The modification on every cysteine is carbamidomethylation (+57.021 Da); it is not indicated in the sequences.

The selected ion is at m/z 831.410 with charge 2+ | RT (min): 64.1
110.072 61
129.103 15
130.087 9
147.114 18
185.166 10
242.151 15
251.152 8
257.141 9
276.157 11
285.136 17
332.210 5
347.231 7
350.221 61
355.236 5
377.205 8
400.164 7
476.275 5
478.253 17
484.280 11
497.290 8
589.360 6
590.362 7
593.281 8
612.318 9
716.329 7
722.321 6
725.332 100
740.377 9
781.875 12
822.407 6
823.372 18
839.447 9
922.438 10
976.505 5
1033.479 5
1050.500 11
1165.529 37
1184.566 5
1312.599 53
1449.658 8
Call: VLHFDQVTEN[+0.9840]TTEK
Conf.: confident, 99%
Alternative assignments: none found
Mods: deamidation on N10; Molecular formula: C72H112N18O27; Theoretical neutral mass: 1660.7944 Da; Explained intensity: 90%; Measured neutral mass: 1660.805 Da; Order taken from the database: none
Interpreted peaks: 110.07 (immonium H) | 129.10 (y1-H2O) | 130.09 (y1-NH3) | 147.11 (y1) | 185.17 (a2) | 251.15 (int. LH) | 257.14 (int. HF-CO) | 276.16 (y2) | 285.14 (int. HF) | 332.21 (b3-H2O) | 350.22 (b3) | 377.21 (y3) | 400.16 (int. HFD) | 478.25 (y4) | 497.29 (b4) | 593.28 (y5) | 612.32 (b5) | 716.33 (y12-H2O(2+)) | 722.32 (y6) | 725.33 (y12(2+)) | 740.38 (b6) | 781.88 (y13(2+)) | 822.41 (p-H2O(2+)) | 823.37 (y7) | 839.45 (b7) | 922.44 (y8) | 1033.48 (y9-NH3) | 1050.50 (y9) | 1165.53 (y10) | 1184.57 (b10) | 1312.60 (y11) | 1449.66 (y12)

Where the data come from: The sample was obtained from Homo sapiens. Sample details: material: saliva; clinical group: healthy; fraction: 3. Enzymatic digestion was performed using trypsin. For these spectra the fragmentation method was HCD.